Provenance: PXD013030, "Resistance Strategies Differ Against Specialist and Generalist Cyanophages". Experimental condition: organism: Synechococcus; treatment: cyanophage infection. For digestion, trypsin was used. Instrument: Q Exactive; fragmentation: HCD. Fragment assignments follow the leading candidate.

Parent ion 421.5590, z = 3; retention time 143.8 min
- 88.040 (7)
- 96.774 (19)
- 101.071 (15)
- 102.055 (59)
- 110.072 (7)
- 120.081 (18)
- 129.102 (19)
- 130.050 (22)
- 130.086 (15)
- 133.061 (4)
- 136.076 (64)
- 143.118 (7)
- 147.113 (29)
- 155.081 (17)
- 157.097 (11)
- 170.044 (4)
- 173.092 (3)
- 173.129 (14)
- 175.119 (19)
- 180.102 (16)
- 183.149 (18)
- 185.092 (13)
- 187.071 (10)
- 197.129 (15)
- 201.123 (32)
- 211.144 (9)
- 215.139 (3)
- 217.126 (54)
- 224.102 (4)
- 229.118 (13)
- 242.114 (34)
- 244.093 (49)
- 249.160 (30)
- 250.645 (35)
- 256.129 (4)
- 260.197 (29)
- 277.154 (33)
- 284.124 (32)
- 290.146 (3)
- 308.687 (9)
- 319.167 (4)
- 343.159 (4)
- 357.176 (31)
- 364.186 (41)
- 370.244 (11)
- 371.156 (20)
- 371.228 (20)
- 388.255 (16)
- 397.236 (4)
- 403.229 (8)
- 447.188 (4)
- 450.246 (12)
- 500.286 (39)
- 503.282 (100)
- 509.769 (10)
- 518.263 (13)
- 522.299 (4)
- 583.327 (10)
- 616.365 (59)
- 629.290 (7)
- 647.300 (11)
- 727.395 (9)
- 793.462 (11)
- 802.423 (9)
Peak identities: {"y1": 147.113, "y2": 260.197, "y3": 388.255, "y4": 503.282, "y5": 616.365, "y5^2+": 308.687, "y7": 802.423, "y8^2+": 450.246, "b2": 277.154, "b3": 364.186, "b5": 518.263, "b6": 647.300, "y1-18": 129.102, "y1-17": 130.086, "y3-18": 370.244, "y3-17": 371.228, "y6-18": 727.395, "b6-18": 629.290, "a2": 249.160, "int. PG": 155.081, "int. SP-28": 157.097, "int. LS-28": 173.129, "int. SP": 185.092, "int. GE": 187.071, "int. LS": 201.123, "int. SPG-18": 224.102, "int. LD": 229.118, "int. SPG": 242.114, "int. DQ": 244.093, "int. PGE": 284.124, "int. LDQ": 357.176, "int. SPGE": 371.156, "Imm-D": 88.040, "Imm-Q": 101.071, "Imm-E": 102.055, "Imm-Y": 136.076}
ID: YLSPGELDQIK
Reliability: 99%
Mods: none; Molecular formula: C57H91N13O19; Precursor error: -0.2 ppm; Explained intensity: 72%; Cleavages seen: 9 of 10; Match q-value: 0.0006